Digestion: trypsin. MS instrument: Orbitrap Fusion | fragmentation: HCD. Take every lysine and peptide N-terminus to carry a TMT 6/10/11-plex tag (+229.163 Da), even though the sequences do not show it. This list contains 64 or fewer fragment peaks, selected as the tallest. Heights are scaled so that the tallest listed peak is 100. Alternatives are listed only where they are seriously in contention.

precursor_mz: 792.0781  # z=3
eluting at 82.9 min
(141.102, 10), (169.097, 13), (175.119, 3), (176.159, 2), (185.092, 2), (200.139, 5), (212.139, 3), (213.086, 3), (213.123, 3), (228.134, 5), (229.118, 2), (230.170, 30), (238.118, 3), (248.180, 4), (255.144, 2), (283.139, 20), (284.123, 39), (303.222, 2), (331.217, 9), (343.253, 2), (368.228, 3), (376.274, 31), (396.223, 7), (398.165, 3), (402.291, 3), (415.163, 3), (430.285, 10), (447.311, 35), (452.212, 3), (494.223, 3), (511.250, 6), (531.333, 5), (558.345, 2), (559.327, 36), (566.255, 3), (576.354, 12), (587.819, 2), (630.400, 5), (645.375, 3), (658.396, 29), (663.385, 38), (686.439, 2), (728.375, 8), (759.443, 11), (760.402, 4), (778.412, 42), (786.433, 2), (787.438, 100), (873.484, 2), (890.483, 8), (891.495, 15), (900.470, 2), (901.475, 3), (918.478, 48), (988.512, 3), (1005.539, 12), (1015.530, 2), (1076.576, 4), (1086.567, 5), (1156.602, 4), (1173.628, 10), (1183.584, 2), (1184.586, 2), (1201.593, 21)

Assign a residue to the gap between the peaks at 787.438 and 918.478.
Observed 131.040, residue mass 131.040, matched to methionine (M).

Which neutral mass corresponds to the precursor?
Take the m/z, subtract 1.00728, multiply what remains by 3, and you get 2373.212 Da.

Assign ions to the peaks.
  787.44 b5
  918.48 b6
  778.41 y5
  284.12 int. PAD
  663.39 y4
  559.33 b3
  447.31 y2
  376.27 y1
  230.17 cleaved tag
  658.40 b4
  1201.59 b9
  283.14 int. PAN
  891.50 y6
  169.10 int. PA
  576.35 y3
  1005.54 y7
  759.44 a5
  430.29 b2
  1173.63 y9
  141.10 int. PA-CO
  331.22 b1
  890.48 a6
  396.22 int. PANL
  511.25 int. PANLD
  1086.57 b8
  630.40 a4
  200.14 int. NL-CO
  531.33 a3
  228.13 int. NL
  760.40 y5-H2O
  1156.60 y9-NH3
  1076.58 y8
  645.38 y4-H2O
  398.17 int. DPAN
  988.51 y7-NH3
  415.16 int. MPAD
  213.09 int. DP
  566.26 int. PADPAN
  452.21 int. PADPA
  402.29 a2
  185.09 int. DP-CO
  229.12 int. VE
  900.47 b6-H2O
  558.35 y3-H2O
  1184.59 b9-H2O isotope
  303.22 a1
  1015.53 b7
  873.48 y6-H2O
  1183.58 b9-H2O

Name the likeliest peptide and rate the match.
TVEVEMPADPANLDSEAK (prob. 99%)

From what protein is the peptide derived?
Acetyl-CoA carboxylase, isoform A (Acc, A1Z784), residues 2123 to 2140.

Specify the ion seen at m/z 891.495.
mz=891.495; ion=y6; description=the last 6 residues (LDSEAK), charge 1+

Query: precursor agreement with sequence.
The theoretical value, m/z 792.0786, yields a relative error of -0.6 ppm.

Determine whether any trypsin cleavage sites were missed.
No site was missed.